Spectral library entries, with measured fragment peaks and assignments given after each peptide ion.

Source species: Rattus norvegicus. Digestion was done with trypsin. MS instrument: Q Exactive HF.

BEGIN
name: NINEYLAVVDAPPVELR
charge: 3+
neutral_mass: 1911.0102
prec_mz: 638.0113
[1270.68, 0.076]
[1144.57, 0.083]
[1142.59, 0.395]
[1048.54, 0.059]
[1047.55, 0.080]
[983.55, 0.064]
[979.52, 0.190]
[900.51, 0.106]
[896.48, 0.149] = y8
[850.48, 0.132]
[842.45, 0.234]
[841.96, 0.112]
[833.43, 0.081]
[818.40, 0.062] = b7
[805.45, 0.059]
[801.37, 0.067] = b7-NH3
[785.92, 0.225] = y14(2+)
[785.41, 0.173]
[781.46, 0.151] = y7
[771.47, 0.071]
[766.86, 0.100]
[749.89, 0.125]
[737.39, 0.178]
[710.43, 0.371] = y6
[710.31, 0.134]
[692.38, 0.322]
[658.38, 0.101]
[636.35, 0.227]
[635.84, 0.134]
[628.79, 0.161]
[613.37, 0.198] = y5
[571.79, 0.064]
[545.30, 0.086]
[522.26, 0.103]
[451.23, 0.135]
[355.71, 0.184] = y6(2+)
[342.20, 0.060] = int VEL
[322.19, 0.102]
[300.15, 0.157]
[294.18, 0.106] = int PPV
[288.20, 0.122] = y2
[277.08, 0.068]
[242.19, 0.074]
[229.12, 0.437]
[228.13, 0.083] = b2
[227.17, 0.111]
[219.15, 0.072]
[215.14, 0.069]
[215.10, 0.062]
[201.12, 1.000]
[200.14, 0.164] = a2
[199.18, 0.310]
[185.16, 0.078]
[185.13, 0.100]
[183.15, 0.076]
[183.11, 0.088]
[175.12, 0.253] = y1
[173.13, 0.097]
[171.11, 0.060]
[157.13, 0.179]
[147.11, 0.176]
[143.12, 0.064]
[141.10, 0.067]
[136.08, 0.179] = imm Y
END
Est. probability: 98%

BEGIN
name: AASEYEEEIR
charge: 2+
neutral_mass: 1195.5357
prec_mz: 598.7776
[1054.47, 0.404] = y8
[967.43, 0.156] = y7
[919.45, 0.078]
[838.39, 0.848] = y6
[838.21, 0.078]
[804.41, 0.074]
[773.38, 0.084]
[760.39, 0.155]
[759.38, 0.112]
[691.35, 0.232]
[689.35, 0.084]
[678.43, 0.075]
[675.33, 0.438] = y5
[666.81, 0.070]
[666.31, 0.067]
[631.34, 0.068]
[546.29, 0.298] = y4
[459.22, 0.088]
[417.25, 0.092] = y3
[374.13, 0.089]
[355.16, 0.078]
[348.19, 0.073]
[341.15, 0.087] = b4-H2O
[327.17, 0.070]
[307.71, 0.079]
[304.13, 0.085]
[293.11, 0.087] = int EY
[288.20, 0.275] = y2
[274.18, 0.105]
[270.11, 0.077]
[265.12, 0.140] = int EY-CO
[259.11, 0.092]
[258.14, 0.085]
[254.15, 0.090]
[249.12, 0.160]
[240.13, 0.099]
[231.11, 0.114]
[230.11, 0.182] = b3
[223.11, 0.126]
[217.08, 0.312] = int SE
[216.10, 0.104]
[212.10, 0.141] = b3-H2O
[209.13, 0.105]
[201.12, 0.164]
[199.18, 0.113]
[199.07, 0.138] = int SE-H2O
[197.13, 0.098]
[189.09, 0.251] = int SE-CO
[175.12, 0.628] = y1
[171.08, 0.091]
[147.11, 0.221]
[143.08, 0.473] = b2
[136.08, 0.699] = imm Y
[130.09, 0.166]
[129.10, 1.000]
[120.08, 0.267]
[115.09, 0.572] = a2
[112.09, 0.068] = imm R-NH3
[110.07, 0.349]
[102.06, 0.221] = imm E
[101.07, 0.091]
[86.10, 0.657] = imm L/I
[84.08, 0.441]
[84.04, 0.142] = imm E-H2O
END
Est. probability: 99%